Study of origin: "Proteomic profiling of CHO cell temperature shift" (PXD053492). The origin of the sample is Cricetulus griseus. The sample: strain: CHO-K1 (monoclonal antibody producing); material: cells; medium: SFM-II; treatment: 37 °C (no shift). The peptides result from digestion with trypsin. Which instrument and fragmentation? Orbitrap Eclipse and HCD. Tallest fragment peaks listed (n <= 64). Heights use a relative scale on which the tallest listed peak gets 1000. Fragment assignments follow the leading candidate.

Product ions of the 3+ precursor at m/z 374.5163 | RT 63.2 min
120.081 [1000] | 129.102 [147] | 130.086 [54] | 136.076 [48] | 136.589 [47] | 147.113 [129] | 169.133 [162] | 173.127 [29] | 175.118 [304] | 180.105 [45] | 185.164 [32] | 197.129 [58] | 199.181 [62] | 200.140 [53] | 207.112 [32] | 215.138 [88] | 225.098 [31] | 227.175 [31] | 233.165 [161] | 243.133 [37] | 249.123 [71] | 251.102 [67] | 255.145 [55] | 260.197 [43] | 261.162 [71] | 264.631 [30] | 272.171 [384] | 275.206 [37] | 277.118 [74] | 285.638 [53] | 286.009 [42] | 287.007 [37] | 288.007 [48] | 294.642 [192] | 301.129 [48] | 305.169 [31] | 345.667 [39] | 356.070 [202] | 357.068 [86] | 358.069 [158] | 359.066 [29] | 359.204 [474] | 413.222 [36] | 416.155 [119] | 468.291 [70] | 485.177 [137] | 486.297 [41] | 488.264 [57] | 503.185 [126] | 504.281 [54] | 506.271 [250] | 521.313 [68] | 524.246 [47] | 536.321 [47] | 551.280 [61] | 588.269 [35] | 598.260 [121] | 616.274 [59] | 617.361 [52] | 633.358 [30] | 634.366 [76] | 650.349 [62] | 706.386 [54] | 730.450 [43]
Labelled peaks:
175.118: y1 +R
272.171: y2 +P
136.589: y2^2+
359.204: y3 +S
180.105: y3^2+
506.271: y4 +F
706.386: y6 +SL
416.155: b3 +DYH
503.185: b4 +S
616.274: b5 +L
255.145: y2-NH3
488.264: y4-H2O
413.222: y7-H2O^2+
485.177: b4-H2O
598.260: b5-H2O
251.102: a2
225.098: int(HS)
301.129: int(YH)
120.081: Imm-F
136.076: Imm-Y
Proposed sequence: DYHSLFSPR
P(correct): 0.99
Lower-ranked matches: none found
Modified residues: none
Calculated monoisotopic mass: 1120.5302 Da
Mass error: -2.7 ppm
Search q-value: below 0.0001
Neutral mass: 1120.527 Da